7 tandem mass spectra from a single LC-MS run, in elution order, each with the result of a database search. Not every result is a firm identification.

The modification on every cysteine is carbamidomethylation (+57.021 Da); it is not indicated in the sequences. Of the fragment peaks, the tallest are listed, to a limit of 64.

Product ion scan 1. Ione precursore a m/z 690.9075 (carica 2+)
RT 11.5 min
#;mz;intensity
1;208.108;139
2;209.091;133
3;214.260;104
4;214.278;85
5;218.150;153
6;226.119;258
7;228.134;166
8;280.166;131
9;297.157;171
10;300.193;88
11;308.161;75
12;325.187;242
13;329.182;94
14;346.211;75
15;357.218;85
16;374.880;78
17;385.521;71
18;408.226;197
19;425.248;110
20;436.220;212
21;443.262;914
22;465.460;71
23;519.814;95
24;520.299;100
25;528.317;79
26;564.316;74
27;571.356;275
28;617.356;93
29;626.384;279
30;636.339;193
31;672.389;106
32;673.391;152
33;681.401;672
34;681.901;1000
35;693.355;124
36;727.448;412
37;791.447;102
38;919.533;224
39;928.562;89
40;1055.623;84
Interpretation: QPVQK[Lactyl]GVKPQAK at M+1, probability 90%
Species: Homo sapiens
Observed mass: 1379.800 Da (M+1 peak)
Identified fragments: y_2 +AK 218.15, y_3 +Q 346.21, y_4 +P 443.26, y_5 +K 571.36, y_7 +GV 727.45, y_9 +QK[Lactyl] 1055.62, y_9^2 528.32, y_11^2 +PV 626.38, b_2 +QP 226.12, b_3 +V 325.19, b_11^2 617.36, y_3-NH3 329.18, y_4-H2O 425.25, b_2-H2O 208.11, b_2-NH3 209.09, b_3-NH3 308.16, b_4-NH3 436.22, b_5-NH3 636.34, b_6-NH3 693.36, b_7-H2O 791.45, b_8-H2O 919.53, p-H2O^2 681.40, p-NH3^2 681.90, VQ internal 228.13, PQA internal 297.16

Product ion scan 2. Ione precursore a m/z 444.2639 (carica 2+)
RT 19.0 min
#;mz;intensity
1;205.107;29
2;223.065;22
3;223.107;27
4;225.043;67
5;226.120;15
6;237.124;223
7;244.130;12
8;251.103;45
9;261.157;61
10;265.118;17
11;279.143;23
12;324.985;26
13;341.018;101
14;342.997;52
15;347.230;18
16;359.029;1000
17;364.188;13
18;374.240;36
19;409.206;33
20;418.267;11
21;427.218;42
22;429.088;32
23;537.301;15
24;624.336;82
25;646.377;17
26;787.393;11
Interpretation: LQDLAK[Lactyl]K, probability 20% / LQDLAKK[Lactyl], probability 20%
Positional isomers that this scan does not fully resolve.
Observed mass: 886.513 Da
Identified fragments, taking the likeliest candidate: y_2 +K[Lactyl]K 347.23, y_3 +A 418.27, y_5 +DL 646.38

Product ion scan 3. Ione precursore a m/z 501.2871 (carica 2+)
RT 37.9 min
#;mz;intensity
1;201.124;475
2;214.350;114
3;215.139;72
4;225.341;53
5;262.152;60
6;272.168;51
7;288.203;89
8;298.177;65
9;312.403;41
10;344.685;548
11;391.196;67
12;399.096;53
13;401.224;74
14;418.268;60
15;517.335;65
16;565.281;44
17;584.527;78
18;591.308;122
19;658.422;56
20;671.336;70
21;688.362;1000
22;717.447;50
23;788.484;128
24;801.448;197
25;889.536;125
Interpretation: SLLPK[Lactyl]ESR, probability 75%
Observed mass: 1000.560 Da
Identified fragments: y_2 +SR 262.15, y_3 +E 391.20, y_4 +K[Lactyl] 591.31, y_5 +P 688.36, y_5^2 344.69, y_6 +L 801.45, y_6^2 401.22, b_2 +SL 201.12, y_5-NH3 671.34, PK[Lactyl] internal 298.18

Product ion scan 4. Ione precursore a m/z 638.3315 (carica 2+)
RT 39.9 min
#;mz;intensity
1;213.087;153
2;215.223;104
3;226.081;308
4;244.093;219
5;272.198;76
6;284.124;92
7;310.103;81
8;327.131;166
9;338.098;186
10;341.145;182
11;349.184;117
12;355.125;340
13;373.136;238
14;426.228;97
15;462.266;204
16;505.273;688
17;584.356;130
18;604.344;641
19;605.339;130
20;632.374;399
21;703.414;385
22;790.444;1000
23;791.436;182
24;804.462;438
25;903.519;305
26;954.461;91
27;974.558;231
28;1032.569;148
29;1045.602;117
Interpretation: ENELSAGLSK[Lactyl]R, probability 90%
Species: Homo sapiens
Observed mass: 1274.648 Da
Identified fragments: y_3 +SK[Lactyl]R 462.27, y_5 +GL 632.37, y_6 +A 703.41, y_7 +S 790.44, y_8 +L 903.52, y_9 +E 1032.57, b_2 +EN 244.09, b_3 +E 373.14, b_2-H2O 226.08, b_3-H2O 355.13

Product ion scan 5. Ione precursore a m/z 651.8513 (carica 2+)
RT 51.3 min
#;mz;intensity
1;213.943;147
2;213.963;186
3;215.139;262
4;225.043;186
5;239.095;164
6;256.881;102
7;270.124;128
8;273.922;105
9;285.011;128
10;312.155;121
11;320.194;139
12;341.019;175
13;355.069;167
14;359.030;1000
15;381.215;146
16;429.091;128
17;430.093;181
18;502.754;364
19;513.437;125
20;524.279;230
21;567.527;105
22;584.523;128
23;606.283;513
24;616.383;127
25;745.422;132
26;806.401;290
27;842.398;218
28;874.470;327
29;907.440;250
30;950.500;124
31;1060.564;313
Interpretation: ELSVEEQIK[Lactyl]R, probability 35%
Observed mass: 1301.688 Da
Identified fragments: y_4 616.38, y_5 +E 745.42, y_6 +E 874.47, y_8 +SV 1060.56, b_3-H2O 312.16, a_2 215.14

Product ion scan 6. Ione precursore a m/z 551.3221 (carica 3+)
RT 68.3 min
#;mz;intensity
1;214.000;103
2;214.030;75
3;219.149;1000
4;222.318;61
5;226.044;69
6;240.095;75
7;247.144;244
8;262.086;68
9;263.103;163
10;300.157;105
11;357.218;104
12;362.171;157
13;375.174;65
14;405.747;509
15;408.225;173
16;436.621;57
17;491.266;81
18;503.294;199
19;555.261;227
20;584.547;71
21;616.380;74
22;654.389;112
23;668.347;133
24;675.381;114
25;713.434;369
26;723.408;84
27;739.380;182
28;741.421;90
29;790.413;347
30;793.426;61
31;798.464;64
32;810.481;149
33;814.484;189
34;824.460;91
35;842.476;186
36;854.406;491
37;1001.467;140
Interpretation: RPK[Lactyl]LSSTPPLSALGR, probability 40%
Observed mass: 1650.944 Da
Identified fragments: y_5 503.29, y_6 +L 616.38, y_7 +P 713.43, y_7^2 357.22, y_8 +P 810.48, y_8^2 405.75, b_5 654.39, b_6 +S 741.42, b_7 +T 842.48, y_10-NH3^2 491.27, b_6-H2O 723.41, b_7-H2O 824.46, a_7 814.48

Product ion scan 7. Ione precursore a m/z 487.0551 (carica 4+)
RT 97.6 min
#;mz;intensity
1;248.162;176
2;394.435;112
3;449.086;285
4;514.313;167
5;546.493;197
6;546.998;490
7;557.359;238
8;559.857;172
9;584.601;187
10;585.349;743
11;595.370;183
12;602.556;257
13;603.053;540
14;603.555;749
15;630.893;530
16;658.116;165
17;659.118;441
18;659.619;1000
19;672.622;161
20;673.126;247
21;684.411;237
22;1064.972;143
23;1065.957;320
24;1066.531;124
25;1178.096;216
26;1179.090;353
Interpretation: IRPFAVAAVLRNIKFTK at M+1, probability 90%
Species: Homo sapiens
Observed mass: 1944.191 Da (M+1 peak)
Identified fragments: y_2 +TK 248.16, y_9^2 559.86, y_10^2 +A 595.37, y_11^2 +A 630.89, b_4 514.31, b_5 +A 585.35, b_6 +V 684.41, a_5 557.36

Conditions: organism=Homo sapiens. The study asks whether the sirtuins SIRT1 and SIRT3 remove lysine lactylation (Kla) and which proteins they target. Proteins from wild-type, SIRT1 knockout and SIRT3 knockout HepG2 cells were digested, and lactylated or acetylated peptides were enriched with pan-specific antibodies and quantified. The sample: strain: HepG2; material: cells; health: hepatoblastoma; genotype: SIRT1 knockout; extract: lysine lactylation peptide enrichment (pan anti-Kla). The proteins were cleaved with trypsin. Acquired on Q Exactive HF with HCD.